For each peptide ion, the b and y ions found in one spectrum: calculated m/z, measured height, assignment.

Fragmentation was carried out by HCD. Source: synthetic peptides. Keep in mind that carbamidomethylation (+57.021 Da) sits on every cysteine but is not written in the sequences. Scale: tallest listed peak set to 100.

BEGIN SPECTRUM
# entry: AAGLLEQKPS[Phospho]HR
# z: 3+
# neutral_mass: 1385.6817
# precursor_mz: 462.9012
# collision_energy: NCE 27
mz|Rel. Int.|assignment
143.081|59.0|b_2
175.119|19.0|y_1
200.103|46.0|b_3
312.178|16.0|y_2
313.187|15.0|b_4
416.695|7.0|y_6^2
481.216|19.0|y_7^2
537.758|72.0|y_8^2
538.263|53.0|b_10^2
576.229|21.0|y_4
594.300|10.0|y_9^2
622.811|100.0|y_10^2
658.330|25.0|y_11^2
704.324|15.0|y_5
832.383|7.0|y_6
961.425|7.0|y_7
END SPECTRUM

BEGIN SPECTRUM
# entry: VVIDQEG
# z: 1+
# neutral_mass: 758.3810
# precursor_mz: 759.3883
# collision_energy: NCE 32
mz|Rel. Int.|assignment
199.144|100.0|b_2
205.082|9.0|y_2
312.228|15.0|b_3
333.140|14.0|y_3
427.255|19.0|b_4
448.167|9.0|y_4
555.314|9.0|b_5
END SPECTRUM

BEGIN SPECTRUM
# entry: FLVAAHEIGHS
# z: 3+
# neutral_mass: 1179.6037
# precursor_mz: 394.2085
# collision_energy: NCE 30
mz|Rel. Int.|assignment
106.050|27.0|y_1
243.109|70.0|y_2
261.160|35.0|b_2
300.130|21.0|y_3
340.162|92.0|y_6^2
375.680|57.0|y_7^2
411.199|100.0|y_8^2
413.214|29.0|y_4
460.733|77.0|y_9^2
517.275|16.0|y_10^2
542.257|43.0|y_5
679.316|35.0|y_6
750.353|27.0|y_7
821.390|28.0|y_8
END SPECTRUM

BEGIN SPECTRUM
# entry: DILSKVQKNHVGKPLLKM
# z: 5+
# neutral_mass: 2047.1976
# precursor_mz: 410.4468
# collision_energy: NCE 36
mz|Rel. Int.|assignment
150.058|85.0|y_1
229.118|56.0|b_2
278.153|100.0|y_2
301.191|76.0|y_5^2
341.544|9.0|y_9^3
342.202|3.0|b_3
379.558|4.0|y_10^3
391.237|40.0|y_3
393.749|6.0|y_7^2
422.257|11.0|y_11^3
443.283|16.0|y_8^2
456.779|4.0|b_8^2
464.943|2.0|y_12^3
497.966|15.0|y_13^3
504.321|20.0|y_4
511.813|13.0|y_9^2
540.664|17.0|y_14^3
553.330|3.0|b_15^3
568.834|6.0|y_10^2
569.675|45.0|y_15^3
601.374|54.0|y_5
632.882|11.0|y_11^2
696.911|12.0|y_12^2
729.469|3.0|y_6
746.445|24.0|y_13^2
786.491|24.0|y_7
885.559|7.0|y_8
1022.618|2.0|y_9
END SPECTRUM

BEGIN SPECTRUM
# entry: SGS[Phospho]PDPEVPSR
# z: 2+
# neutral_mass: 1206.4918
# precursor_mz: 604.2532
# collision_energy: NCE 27
mz|Rel. Int.|assignment
145.061|5.0|b_2
175.119|5.0|y_1
262.151|2.0|y_2
312.059|20.0|b_3
342.687|46.0|y_6^2
359.204|66.0|y_3
400.201|3.0|y_7^2
448.727|25.0|y_8^2
458.272|14.0|y_4
524.139|17.0|b_5
532.226|2.0|y_9^2
587.315|4.0|y_5
684.367|100.0|y_6
750.234|2.0|b_7
799.394|11.0|y_7
849.303|4.0|b_8
896.447|28.0|y_8
END SPECTRUM

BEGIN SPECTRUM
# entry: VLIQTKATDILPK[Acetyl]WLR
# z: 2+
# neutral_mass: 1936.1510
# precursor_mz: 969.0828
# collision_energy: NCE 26
mz|Rel. Int.|assignment
213.160|11.0|b_2
326.244|6.0|b_3
454.302|9.0|b_4
555.350|10.0|b_5
683.445|10.0|b_6
691.911|7.0|y_11^2
741.441|60.0|y_5
742.435|25.0|y_12^2
754.482|11.0|b_7
806.464|22.0|y_13^2
863.007|51.0|y_14^2
919.549|12.0|y_15^2
967.609|29.0|y_7
1082.636|11.0|y_8
1083.641|21.0|b_10
1183.683|59.0|y_9
1196.725|20.0|b_11
1254.720|100.0|y_10
1382.815|37.0|y_11
1483.863|23.0|y_12
END SPECTRUM

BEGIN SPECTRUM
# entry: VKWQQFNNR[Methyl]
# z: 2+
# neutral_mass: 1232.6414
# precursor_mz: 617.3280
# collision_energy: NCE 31
mz|Rel. Int.|assignment
189.135|4.0|y_1
228.171|20.0|b_2
303.178|2.0|y_2
414.250|13.0|b_3
417.220|7.0|y_3
503.746|8.0|y_7^2
542.309|2.0|b_4
564.289|19.0|y_4
567.794|41.0|y_8^2
692.347|35.0|y_5
820.406|44.0|y_6
1006.485|100.0|y_7
END SPECTRUM

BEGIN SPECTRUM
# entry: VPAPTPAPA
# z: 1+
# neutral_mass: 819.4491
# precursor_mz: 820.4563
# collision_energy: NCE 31
mz|Rel. Int.|assignment
187.108|97.0|y_2
268.166|24.0|b_3
355.198|100.0|y_4
466.266|55.0|b_5
553.298|72.0|y_6
634.356|44.0|b_7
721.388|27.0|y_8
END SPECTRUM